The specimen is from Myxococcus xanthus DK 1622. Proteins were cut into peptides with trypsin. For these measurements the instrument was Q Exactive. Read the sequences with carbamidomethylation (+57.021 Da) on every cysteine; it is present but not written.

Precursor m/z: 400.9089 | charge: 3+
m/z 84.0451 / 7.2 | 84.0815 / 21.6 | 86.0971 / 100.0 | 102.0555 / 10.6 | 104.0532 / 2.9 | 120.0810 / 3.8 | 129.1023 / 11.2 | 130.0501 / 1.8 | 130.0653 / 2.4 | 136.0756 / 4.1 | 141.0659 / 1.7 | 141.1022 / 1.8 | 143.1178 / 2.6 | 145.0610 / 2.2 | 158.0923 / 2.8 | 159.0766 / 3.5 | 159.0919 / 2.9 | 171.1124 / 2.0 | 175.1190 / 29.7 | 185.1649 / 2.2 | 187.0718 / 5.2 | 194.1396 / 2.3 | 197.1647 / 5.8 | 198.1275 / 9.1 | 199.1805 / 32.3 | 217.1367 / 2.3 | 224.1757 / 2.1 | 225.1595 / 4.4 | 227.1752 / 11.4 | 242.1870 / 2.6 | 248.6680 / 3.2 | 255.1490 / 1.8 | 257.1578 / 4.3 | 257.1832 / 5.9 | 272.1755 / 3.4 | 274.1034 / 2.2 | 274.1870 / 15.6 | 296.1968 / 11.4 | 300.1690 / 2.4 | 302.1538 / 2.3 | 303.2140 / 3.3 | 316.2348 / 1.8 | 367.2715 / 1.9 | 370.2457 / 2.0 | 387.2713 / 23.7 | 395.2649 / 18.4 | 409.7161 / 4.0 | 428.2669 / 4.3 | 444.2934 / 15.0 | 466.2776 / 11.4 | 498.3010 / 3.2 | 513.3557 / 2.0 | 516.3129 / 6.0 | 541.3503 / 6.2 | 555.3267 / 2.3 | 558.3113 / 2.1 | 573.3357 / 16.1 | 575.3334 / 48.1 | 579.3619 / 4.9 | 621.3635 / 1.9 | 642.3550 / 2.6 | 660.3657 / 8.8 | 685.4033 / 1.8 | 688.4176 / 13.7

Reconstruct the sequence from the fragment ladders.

With m/z 400.9089 and charge 3+, the precursor has a neutral mass of 1199.705 Da.

From a start of water plus a proton (19.018), the y ions read from the C-terminal end:
y1 175.1190: +156.1012 = R
y2 274.1870: +99.0680 = V
y3 387.2713: +113.0843 = L/I
y4 516.3129: +129.0416 = E
y5 573.3357: +57.0228 = G
y6 660.3657: +87.0300 = S
Interval from the last y ion to the full peptide (MH+): 540.35 = an unresolved gap

b ladder, starting at 1.007 for a proton, read from the N-terminus:
b2 242.1870: +241.1797 = a gap, perhaps K + L/I
b3 428.2669: +186.0799 = W
b4 541.3503: +113.0834 = L/I
b6 685.4033: +144.0530 = a gap, perhaps G + S

What the steps support is [241.1797]WLSGELVR; they leave the rest open. L stands for leucine or isoleucine, which have the same mass.

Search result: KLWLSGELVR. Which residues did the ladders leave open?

KL accounts for the 241.1797 gap (calc. 241.179).
Its calculated mass is 1199.703 Da, and the precursor gives 1199.705.

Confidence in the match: very high, 99%
Fragment matches: 84.05 -> Imm-E-H2O, 84.08 -> Imm-K-NH3, 86.10 -> Imm-L/I, 102.06 -> Imm-E, 145.06 -> internal-SG, 158.09 -> y1-NH3, 159.08 -> internal-GE-CO, 159.09 -> Imm-W, 175.12 -> y1, 187.07 -> internal-GE, 194.14 -> y3 2+, 224.18 -> b2-H2O, 225.16 -> b2-NH3, 242.19 -> b2, 257.16 -> y2-NH3, 272.18 -> internal-LW-CO, 274.10 -> internal-SGE, 274.19 -> y2, 300.17 -> internal-LW, 370.25 -> y3-NH3, 387.27 -> y3, 428.27 -> b3, 498.30 -> y4-H2O, 513.36 -> a4, 516.31 -> y4, 541.35 -> b4, 555.33 -> y5-H2O, 573.34 -> y5, 642.36 -> y6-H2O, 660.37 -> y6, 685.40 -> b6